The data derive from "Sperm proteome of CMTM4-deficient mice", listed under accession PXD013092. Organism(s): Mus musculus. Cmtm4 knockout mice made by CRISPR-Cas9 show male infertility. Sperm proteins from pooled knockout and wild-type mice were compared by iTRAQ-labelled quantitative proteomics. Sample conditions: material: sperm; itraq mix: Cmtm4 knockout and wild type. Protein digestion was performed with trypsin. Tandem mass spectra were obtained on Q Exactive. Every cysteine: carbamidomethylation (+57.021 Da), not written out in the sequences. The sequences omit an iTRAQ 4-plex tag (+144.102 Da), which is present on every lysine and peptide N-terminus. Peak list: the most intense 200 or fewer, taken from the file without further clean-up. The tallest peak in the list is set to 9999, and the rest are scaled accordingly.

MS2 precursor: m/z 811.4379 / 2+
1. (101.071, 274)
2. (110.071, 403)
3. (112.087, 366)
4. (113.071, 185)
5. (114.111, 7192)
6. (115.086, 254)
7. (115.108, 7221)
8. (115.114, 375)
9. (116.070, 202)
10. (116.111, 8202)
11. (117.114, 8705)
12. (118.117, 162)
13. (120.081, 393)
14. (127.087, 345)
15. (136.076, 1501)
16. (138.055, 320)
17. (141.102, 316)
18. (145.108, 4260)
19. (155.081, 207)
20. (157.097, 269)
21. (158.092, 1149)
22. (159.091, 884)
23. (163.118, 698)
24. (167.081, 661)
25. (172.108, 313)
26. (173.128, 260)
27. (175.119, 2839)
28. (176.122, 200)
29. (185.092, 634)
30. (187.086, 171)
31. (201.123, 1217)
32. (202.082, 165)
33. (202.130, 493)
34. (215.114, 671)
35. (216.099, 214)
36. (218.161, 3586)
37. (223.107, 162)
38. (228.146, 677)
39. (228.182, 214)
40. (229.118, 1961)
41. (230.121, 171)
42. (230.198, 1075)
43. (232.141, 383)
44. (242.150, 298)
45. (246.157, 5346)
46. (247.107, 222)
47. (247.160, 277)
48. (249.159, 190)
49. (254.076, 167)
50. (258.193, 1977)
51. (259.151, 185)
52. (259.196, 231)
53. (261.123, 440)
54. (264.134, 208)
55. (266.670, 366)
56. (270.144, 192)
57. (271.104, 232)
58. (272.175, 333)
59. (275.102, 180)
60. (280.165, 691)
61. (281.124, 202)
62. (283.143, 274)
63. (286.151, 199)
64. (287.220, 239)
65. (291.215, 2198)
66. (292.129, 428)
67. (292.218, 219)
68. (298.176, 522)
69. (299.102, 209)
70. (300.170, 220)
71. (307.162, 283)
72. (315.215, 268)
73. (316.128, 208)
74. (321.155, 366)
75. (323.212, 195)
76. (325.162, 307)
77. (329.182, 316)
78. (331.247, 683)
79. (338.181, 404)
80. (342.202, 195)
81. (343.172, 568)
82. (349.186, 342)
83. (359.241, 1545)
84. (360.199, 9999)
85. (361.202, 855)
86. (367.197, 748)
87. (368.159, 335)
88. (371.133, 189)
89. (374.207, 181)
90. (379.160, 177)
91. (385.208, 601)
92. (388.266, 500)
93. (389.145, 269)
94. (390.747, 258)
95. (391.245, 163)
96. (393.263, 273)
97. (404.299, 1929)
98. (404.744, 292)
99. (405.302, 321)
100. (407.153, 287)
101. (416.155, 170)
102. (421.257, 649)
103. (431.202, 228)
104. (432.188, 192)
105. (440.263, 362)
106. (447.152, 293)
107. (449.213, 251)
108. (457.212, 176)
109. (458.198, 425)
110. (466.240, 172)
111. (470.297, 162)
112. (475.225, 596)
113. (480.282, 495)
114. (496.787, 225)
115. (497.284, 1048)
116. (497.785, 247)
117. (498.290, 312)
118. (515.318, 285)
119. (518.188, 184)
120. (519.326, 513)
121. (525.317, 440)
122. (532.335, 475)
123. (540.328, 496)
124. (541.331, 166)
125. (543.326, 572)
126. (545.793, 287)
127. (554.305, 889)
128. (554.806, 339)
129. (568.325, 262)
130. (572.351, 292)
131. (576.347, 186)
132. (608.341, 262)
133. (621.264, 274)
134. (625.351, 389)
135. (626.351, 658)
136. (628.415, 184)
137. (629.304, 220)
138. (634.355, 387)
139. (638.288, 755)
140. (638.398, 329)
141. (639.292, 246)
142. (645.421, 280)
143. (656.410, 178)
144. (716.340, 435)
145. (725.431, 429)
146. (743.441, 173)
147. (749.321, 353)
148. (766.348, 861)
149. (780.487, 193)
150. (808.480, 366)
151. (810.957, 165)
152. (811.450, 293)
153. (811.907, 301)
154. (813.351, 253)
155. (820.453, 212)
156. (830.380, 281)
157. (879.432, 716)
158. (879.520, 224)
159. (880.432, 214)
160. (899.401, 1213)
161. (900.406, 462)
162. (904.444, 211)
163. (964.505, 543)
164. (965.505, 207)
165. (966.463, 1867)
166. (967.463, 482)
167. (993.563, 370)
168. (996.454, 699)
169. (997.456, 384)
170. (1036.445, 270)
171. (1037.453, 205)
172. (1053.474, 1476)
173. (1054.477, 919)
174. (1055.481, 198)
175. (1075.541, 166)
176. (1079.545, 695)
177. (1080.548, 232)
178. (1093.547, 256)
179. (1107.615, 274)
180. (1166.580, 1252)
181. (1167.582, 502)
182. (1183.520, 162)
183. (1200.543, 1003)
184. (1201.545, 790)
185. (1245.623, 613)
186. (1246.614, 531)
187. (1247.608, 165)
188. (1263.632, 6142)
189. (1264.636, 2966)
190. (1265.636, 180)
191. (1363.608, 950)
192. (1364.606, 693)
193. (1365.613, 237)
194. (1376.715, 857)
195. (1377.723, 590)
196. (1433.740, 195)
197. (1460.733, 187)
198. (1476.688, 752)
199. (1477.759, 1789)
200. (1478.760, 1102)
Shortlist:
#1 TLPSLSLQYDGAGR (confidence 0.99)
Mods: only the fixed ones; Calculated monoisotopic mass: 1620.8593 Da; Matched intensity: 64%; Bond coverage: 12 of 13; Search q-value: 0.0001; Source protein: Alpha-N-acetylgalactosaminide alpha-2,6-sialyltransferase 2 (St6galnac2, C0J8I2); Precursor neutral mass: 1620.861 Da; Specificity: one end was not made by the enzyme
Peaks accounted for: [(101.071, "imm(Q)"), (112.087, "imm(R-NH3)"), (114.111, "reporter"), (115.108, "reporter"), (115.114, "reporter"), (116.111, "reporter"), (117.114, "reporter"), (118.117, "reporter isotope"), (136.076, "imm(Y)"), (145.108, "intact tag"), (157.097, "int(PS-CO)"), (158.092, "y1-NH3"), (167.081, "int(PS-H2O)"), (173.128, "int(SL-CO)"), (175.119, "y1"), (176.122, "y1 isotope"), (185.092, "int(PS)"), (201.123, "int(SL)"), (215.114, "y2-NH3"), (218.161, "a1"), (232.141, "y2"), (242.150, "int(LQ)"), (246.157, "b1"), (247.160, "b1 isotope"), (264.134, "int(QY-CO)"), (280.165, "int(LPS-H2O)"), (286.151, "y3-NH3"), (292.129, "int(QY)"), (298.176, "int(LPS)"), (329.182, "int(SLQ)"), (331.247, "a2"), (343.172, "y4-NH3"), (359.241, "b2"), (360.199, "y4"), (361.202, "y4 isotope"), (385.208, "int(PSLS)"), (407.153, "int(QYD)"), (457.212, "y5-H2O"), (458.198, "y5-NH3"), (475.225, "y5"), (498.290, "int(PSLSL)"), (525.317, "b4-H2O"), (543.326, "b4"), (621.264, "y6-NH3"), (626.351, "int(PSLSLQ)"), (628.415, "a5"), (638.288, "y6"), (638.398, "b5-H2O"), (639.292, "y6 isotope"), (656.410, "b5"), (725.431, "b6-H2O"), (743.441, "b6"), (749.321, "y7-NH3"), (766.348, "y7"), (879.432, "y8"), (880.432, "y8 isotope"), (966.463, "y9"), (967.463, "y9 isotope"), (1079.545, "y10"), (1080.548, "y10 isotope"), (1166.580, "y11"), (1167.582, "y11 isotope"), (1245.623, "y12-H2O"), (1263.632, "y12"), (1264.636, "y12 isotope"), (1265.636, "y12 2nd isotope"), (1376.715, "y13"), (1377.723, "y13 isotope")]